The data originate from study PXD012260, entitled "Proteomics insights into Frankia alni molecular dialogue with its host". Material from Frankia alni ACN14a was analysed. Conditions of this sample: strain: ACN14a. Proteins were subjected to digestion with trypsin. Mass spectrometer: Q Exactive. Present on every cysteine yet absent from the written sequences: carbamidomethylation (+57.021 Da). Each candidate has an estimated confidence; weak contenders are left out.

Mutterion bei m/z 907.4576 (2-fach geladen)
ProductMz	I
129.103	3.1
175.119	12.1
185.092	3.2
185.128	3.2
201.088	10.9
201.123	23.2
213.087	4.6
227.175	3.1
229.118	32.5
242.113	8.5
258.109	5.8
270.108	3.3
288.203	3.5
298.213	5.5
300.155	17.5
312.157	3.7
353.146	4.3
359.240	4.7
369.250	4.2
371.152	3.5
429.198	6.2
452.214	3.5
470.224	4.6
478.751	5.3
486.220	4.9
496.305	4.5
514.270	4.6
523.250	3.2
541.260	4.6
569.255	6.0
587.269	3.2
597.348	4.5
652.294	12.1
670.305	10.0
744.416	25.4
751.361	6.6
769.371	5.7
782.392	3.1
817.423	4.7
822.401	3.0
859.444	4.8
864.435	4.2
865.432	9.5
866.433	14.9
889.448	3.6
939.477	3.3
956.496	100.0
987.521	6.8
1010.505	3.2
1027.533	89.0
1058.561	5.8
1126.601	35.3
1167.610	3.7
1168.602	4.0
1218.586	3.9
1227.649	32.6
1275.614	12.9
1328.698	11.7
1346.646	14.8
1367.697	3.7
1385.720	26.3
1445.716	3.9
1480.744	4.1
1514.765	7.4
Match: DLAEGTTVAPDFTHALR (confident)
PTMs: none
Molecular formula: C79H124N22O27
Precursor mass error: +0.0 ppm
Bond coverage: 14 of 16
Protein match: Oxidoreductase (FRAAL3015, Q0RLE5)
Species: Frankia alni
Measured neutral mass: 1812.901 Da
Interpreted peaks:
175.12,y1
185.09,internal-PD-CO
185.13,internal-LA
201.09,internal-AE
201.12,a2
213.09,internal-PD
229.12,b2
258.11,internal-AEG
288.20,y2
300.16,b3
359.24,y3
429.20,b4
478.75,y8 2+
486.22,b5
514.27,y9 2+
569.26,b6-H2O
587.27,b6
597.35,y5
670.31,b7-H2O
744.42,y6
769.37,b8-H2O
859.44,y7
939.48,y8-NH3
956.50,y8
1010.51,y9-NH3
1027.53,y9
1126.60,y10
1227.65,y11
1328.70,y12
1367.70,y13-H2O
1385.72,y13
1514.77,y14